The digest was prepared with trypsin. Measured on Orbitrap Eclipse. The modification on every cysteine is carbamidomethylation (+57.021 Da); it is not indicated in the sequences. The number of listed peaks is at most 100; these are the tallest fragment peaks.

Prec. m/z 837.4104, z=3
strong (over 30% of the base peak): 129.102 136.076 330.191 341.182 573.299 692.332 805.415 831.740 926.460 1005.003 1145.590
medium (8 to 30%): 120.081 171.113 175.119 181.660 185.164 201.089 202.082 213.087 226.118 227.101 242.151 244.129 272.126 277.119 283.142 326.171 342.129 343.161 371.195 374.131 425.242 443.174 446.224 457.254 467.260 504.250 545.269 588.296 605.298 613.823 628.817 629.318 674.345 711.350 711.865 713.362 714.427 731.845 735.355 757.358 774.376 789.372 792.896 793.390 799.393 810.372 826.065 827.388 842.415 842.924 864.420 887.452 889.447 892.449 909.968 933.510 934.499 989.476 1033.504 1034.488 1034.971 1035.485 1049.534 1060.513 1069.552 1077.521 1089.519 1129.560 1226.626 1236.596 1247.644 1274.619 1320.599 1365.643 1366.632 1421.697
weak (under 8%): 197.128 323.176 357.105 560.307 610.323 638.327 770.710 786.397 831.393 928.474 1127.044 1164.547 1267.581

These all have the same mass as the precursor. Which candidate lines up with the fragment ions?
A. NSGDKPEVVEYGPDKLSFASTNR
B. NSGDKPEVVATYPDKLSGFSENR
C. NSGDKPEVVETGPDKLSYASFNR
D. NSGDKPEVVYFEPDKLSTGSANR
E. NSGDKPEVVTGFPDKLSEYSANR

Candidate D.

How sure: 99%
What each peak is:
1145.590: y11
692.332: y7
1005.003: y18++
805.415: y8
573.299: y11++
831.740: precursor-NH3+++
926.460: b9
341.182: int(DKP)
136.076: immonium Y
933.510: y9
120.081: immonium F
1089.519: b10
326.171: int(PEV)
605.298: y6
827.388: b8
227.101: int(PE)
467.260: y9++
175.119: y1
374.131: b4
1274.619: y12
1421.697: y13
799.393: a8
244.129: int(DK)
202.082: b2
842.415: y15++
629.318: y12-H2O++ isotope
792.896: y14++
1365.643: b12
277.119: int(FE)
731.845: b13++
342.129: int(EPD)
810.372: b8-NH3
628.817: y12-H2O++
504.250: y5
1236.596: b11
711.350: y13++
425.242: int(PEVV)
545.269: b10++
213.087: int(PD)
357.105: b4-NH3